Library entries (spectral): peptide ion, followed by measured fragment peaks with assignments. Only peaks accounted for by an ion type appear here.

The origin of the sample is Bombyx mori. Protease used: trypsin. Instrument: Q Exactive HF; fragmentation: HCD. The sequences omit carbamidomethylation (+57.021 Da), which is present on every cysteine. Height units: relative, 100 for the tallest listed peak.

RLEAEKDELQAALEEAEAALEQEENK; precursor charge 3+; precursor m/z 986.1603
peak 129.103 I=100.0 "y1-H2O"
peak 147.113 I=51.2 "y1"
peak 261.157 I=83.3 "y2"
peak 399.236 I=45.9 "b3"
peak 519.243 I=62.5 "y4"
peak 599.316 I=93.8 "b5"
peak 647.300 I=69.6 "y5"
peak 776.338 I=84.7 "y6"
peak 842.442 I=43.3 "b7"
peak 843.446 I=45.4 "b7 13C"
peak 889.425 I=88.2 "y7"
peak 960.465 I=96.6 "y8"
peak 1031.503 I=90.6 "y9"
peak 1160.546 I=67.9 "y10"
peak 1231.583 I=57.8 "y11"
peak 1360.631 I=40.9 "y12"
peak 1489.666 I=39.8 "y13"
Confidence: 0.99

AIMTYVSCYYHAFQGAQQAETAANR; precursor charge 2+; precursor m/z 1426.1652
peak 120.081 I=24.0 "imm F"
peak 136.076 I=41.6 "imm Y"
peak 157.134 I=16.1 "a2"
peak 175.120 I=41.4 "y1"
peak 185.129 I=16.2 "b2"
peak 399.208 I=14.2 "b4-H2O"
peak 417.218 I=16.4 "b4"
peak 431.236 I=12.3 "y4"
peak 532.286 I=21.4 "y5"
peak 562.272 I=17.2 "b5-H2O"
peak 661.332 I=14.8 "y6"
peak 732.367 I=13.7 "y7"
peak 860.430 I=13.1 "y8"
peak 988.483 I=17.7 "y9"
peak 1086.983 I=12.9 "y19++"
peak 1116.544 I=38.5 "y11"
peak 1244.604 I=28.9 "y12"
peak 1389.600 I=17.8 "b11"
peak 1391.670 I=100.0 "y13"
peak 1417.654 I=44.1 "parent-NH3++"
peak 1460.638 I=15.8 "b12"
peak 1462.710 I=50.3 "y14"
peak 1599.767 I=42.2 "y15"
peak 1762.829 I=20.8 "y16"
Confidence: 0.99

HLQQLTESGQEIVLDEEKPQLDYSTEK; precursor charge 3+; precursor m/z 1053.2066
peak 129.103 I=57.2 "y1-H2O"
peak 130.087 I=14.4 "y1-NH3"
peak 136.076 I=14.8 "imm Y"
peak 147.113 I=21.6 "y1"
peak 186.088 I=9.1 "int. GQ"
peak 223.156 I=53.9 "a2"
peak 226.119 I=9.4 "int. PQ"
peak 251.151 I=75.0 "b2"
peak 258.146 I=12.1 "y2-H2O"
peak 273.121 I=6.6 "int. SGQ"
peak 276.156 I=8.4 "y2"
peak 377.204 I=10.0 "y3"
peak 379.210 I=12.2 "b3"
peak 402.163 I=9.3 "int. ESGQ"
peak 454.232 I=11.7 "int. PQLD"
peak 464.237 I=14.0 "y4"
peak 488.748 I=6.6 "b9-H2O++"
peak 507.270 I=17.2 "b4"
peak 604.814 I=8.2 "y10++"
peak 617.298 I=10.1 "b11-H2O++"
peak 620.354 I=28.6 "b5"
peak 626.305 I=31.5 "b11++"
peak 627.302 I=33.0 "y5"
peak 682.846 I=7.5 "b12++"
peak 721.403 I=13.0 "b6"
peak 742.328 I=13.3 "y6"
peak 832.431 I=7.8 "b7-H2O"
peak 850.446 I=25.4 "b7"
peak 855.413 I=11.0 "y7"
peak 937.479 I=13.7 "b8"
peak 994.499 I=8.6 "b9"
peak 1047.191 I=9.6 "parent-H2O+++"
peak 1062.517 I=7.7 "y9-H2O"
peak 1080.525 I=100.0 "y9"
peak 1122.561 I=13.4 "b10"
peak 1154.571 I=7.9 "y20++"
peak 1208.620 I=17.1 "y10"
peak 1251.601 I=43.0 "b11"
peak 1266.145 I=7.0 "b22++"
peak 1269.617 I=10.4 "y22++"
peak 1326.158 I=7.0 "y23++"
peak 1337.666 I=10.8 "y11"
peak 1364.687 I=20.6 "b12"
peak 1454.216 I=10.9 "y25++"
peak 1463.755 I=15.0 "b13"
peak 1466.704 I=10.7 "y12"
peak 1581.731 I=19.0 "y13"
peak 1694.821 I=18.3 "y14"
peak 1793.889 I=11.5 "y15"
Confidence: 0.99

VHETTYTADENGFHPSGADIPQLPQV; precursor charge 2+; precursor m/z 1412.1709
peak 136.076 I=6.0 "imm Y"
peak 198.125 I=9.8 "int. PQ-CO"
peak 209.141 I=6.7 "a2"
peak 226.120 I=72.2 "int. PQ"
peak 228.135 I=8.0 "y2-H2O"
peak 229.119 I=7.2 "y2-NH3"
peak 237.136 I=46.3 "b2"
peak 246.146 I=9.3 "y2"
peak 267.110 I=4.7 "int. HE"
peak 326.172 I=10.7 "y3-NH3"
peak 339.204 I=26.0 "int. IPQ"
peak 343.199 I=100.0 "y3"
peak 366.179 I=26.0 "b3"
peak 456.283 I=17.0 "y4"
peak 467.226 I=8.0 "b4"
peak 541.264 I=4.8 "int. PSGADI"
peak 550.264 I=7.2 "b5-H2O"
peak 568.275 I=6.0 "b5"
peak 681.396 I=37.4 "y6"
peak 713.330 I=6.8 "b6-H2O"
peak 731.339 I=8.6 "b6"
peak 794.481 I=7.3 "y7"
peak 814.379 I=5.3 "b7-H2O"
peak 832.385 I=5.0 "b7"
peak 903.429 I=5.6 "b8"
peak 1015.435 I=4.7 "b19++"
peak 1018.451 I=8.0 "b9"
peak 1176.023 I=4.7 "b22-NH3++"
peak 1221.653 I=6.1 "y12"
peak 1241.074 I=5.9 "b23++"
peak 1354.131 I=5.3 "y25-NH3++"
peak 1465.620 I=5.4 "b13"
peak 1466.633 I=7.5 "b13 13C"
peak 1602.684 I=10.5 "b14"
peak 1603.691 I=18.7 "b14 13C"
peak 2029.858 I=6.0 "b19"
peak 2030.864 I=14.3 "b19 13C"
Confidence: 0.99